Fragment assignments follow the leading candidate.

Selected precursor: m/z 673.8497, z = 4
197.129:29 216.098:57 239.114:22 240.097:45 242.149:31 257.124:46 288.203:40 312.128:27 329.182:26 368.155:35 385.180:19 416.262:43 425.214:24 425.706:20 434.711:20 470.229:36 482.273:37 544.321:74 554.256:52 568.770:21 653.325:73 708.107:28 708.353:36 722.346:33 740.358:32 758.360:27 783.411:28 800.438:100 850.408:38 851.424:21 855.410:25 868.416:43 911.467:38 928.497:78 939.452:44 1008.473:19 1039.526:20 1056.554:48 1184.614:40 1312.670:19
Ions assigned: 288.203 = y2+ +LR | 416.262 = y3+ +Q | 544.321 = y4+ +Q | 800.438 = y6+ +QQ | 928.497 = y7+ +Q | 1056.554 = y8+ +Q | 1184.614 = y9+ +Q | 1312.670 = y10+ +Q | 312.128 = b3+ +SSH | 425.214 = b4+ +I | 554.256 = b5+ +E | 653.325 = b6+ +V | 740.358 = b7+ +S | 868.416 = b8+ +Q | 434.711 = b8++ | 939.452 = b9+ +A | 470.229 = b9++ | 783.411 = y6-NH3+ | 911.467 = y7-NH3+ | 1039.526 = y8-NH3+ | 722.346 = b7-H2O+ | 850.408 = b8-H2O+ | 425.706 = b8-H2O++ | 1008.473 = b10-H2O+ | 568.770 = b11-H2O++ | 216.098 = int SQ | 242.149 = int QL | 257.124 = int QQ | 329.182 = int SQL | 385.180 = int QQQ
Leading candidate: SSHIEVSQASQLLQQQQQQQQLR
Estimated probability: 99%
Formula: C111H186N38O40; Theoretical neutral mass: 2691.3689 Da; Precursor mass error: +0.3 ppm; Bond coverage: 15 of 22; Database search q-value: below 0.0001; Protein: Nuclear receptor corepressor 1 (Ncor1, Q5RIM6); Location: 45-67; Protein's organism: Mus musculus; Measured neutral mass: 2691.370 Da

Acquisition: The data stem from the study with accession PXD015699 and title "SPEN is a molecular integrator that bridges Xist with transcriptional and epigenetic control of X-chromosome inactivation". Sampled organism(s): Mus musculus. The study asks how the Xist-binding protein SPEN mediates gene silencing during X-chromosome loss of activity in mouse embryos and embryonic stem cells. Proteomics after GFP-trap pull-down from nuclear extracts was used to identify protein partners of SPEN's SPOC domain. Experimental condition: material: nuclear extract; extract: GFP-trap immunoprecipitate. The protease here was trypsin. The measurements used Q Exactive HF-X as the mass spectrometer and HCD for fragmentation.